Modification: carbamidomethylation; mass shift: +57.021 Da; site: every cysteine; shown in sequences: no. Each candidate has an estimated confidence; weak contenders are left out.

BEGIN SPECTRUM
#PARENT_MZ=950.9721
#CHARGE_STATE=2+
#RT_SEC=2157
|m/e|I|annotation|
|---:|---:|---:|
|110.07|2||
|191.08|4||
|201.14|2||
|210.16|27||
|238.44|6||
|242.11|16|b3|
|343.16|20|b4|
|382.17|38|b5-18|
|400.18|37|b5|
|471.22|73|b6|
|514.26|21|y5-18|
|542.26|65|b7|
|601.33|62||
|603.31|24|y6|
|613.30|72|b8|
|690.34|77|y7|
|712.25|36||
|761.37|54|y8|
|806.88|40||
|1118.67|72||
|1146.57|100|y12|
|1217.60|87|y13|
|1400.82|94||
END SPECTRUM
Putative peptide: [+27.9949]-AAATGAAAAAGSQLASAQEAGK (90%)
PTMs: formylation on the N-terminus
Formula: C77H129N25O31
Error: +0.5 ppm
Intensity explained: 66%
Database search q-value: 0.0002
Protein's organism: Chlamydomonas reinhardtii
Neutral mass: 1899.930 Da

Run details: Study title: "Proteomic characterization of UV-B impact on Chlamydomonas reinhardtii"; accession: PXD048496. The sample originates from Chlamydomonas reinhardtii. Sample details: material: cells, membrane-enriched pellet; treatment: UV-B; time: 16 h; medium: High Salt Medium. Digest: trypsin. Measured on Q Exactive HF.